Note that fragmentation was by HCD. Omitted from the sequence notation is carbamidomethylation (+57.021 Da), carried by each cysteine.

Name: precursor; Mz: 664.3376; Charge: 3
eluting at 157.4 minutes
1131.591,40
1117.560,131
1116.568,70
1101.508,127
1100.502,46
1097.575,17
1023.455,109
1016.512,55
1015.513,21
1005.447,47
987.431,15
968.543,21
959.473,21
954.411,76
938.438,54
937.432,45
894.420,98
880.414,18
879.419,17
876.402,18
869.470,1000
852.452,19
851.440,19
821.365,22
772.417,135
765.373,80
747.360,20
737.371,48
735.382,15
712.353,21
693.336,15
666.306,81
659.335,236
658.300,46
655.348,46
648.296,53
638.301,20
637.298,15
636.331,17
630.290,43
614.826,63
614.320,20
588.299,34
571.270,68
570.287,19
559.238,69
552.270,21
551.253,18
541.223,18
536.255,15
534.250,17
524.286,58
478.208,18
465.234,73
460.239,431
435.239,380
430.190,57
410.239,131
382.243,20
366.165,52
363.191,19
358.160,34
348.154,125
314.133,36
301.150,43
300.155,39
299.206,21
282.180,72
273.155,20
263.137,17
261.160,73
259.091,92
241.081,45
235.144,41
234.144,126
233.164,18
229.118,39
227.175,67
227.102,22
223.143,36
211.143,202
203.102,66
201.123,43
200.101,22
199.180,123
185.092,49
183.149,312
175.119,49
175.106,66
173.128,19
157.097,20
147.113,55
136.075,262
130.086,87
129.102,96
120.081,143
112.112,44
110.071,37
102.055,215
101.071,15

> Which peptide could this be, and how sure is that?
TTYVSGGVEEVPLAQPESK
Confidence in the match: almost certain, 99%

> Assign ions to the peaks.
101.071 = imm(Q); 102.055 = imm(E); 129.102 = y1-H2O; 130.086 = y1-NH3; 136.075 = imm(Y); 147.113 = y1; 157.097 = int GV; 175.106 = a2; 183.149 = int PL-CO; 185.092 = b2-H2O; 200.101 = int AQ; 201.123 = int VE-CO; 203.102 = b2; 211.143 = int PL; 227.102 = int PE; 229.118 = int VE; 234.144 = y2; 235.144 = int YV-CO; 241.081 = int EE-H2O; 259.091 = int EE; 263.137 = int YV; 282.180 = int PLA; 301.150 = int VSGG; 314.133 = int PES; 348.154 = b3-H2O; 358.160 = int VEE; 363.191 = y3; 366.165 = b3; 410.239 = int PLAQ; 435.239 = y8^2; 460.239 = y4; 465.234 = b4; 534.250 = b5-H2O; 552.270 = b5; 570.287 = y5-H2O; 571.270 = y5-NH3; 588.299 = y5; 636.331 = int PLAQPE; 648.296 = b7-H2O; 659.335 = y6; 666.306 = b7; 747.360 = b8-H2O; 765.373 = b8; 772.417 = y7; 852.452 = y8-NH3; 869.470 = y8; 876.402 = b9-H2O; 894.420 = b9; 968.543 = y9; 1005.447 = b10-H2O; 1023.455 = b10; 1097.575 = y10

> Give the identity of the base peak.
m/z 869.470 corresponds to y8, i.e. the last 8 residues (PLAQPESK), charge 1+.

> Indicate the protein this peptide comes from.
Collagen alpha-3(VI) chain (COL6A3, P12111), residues 817 to 835.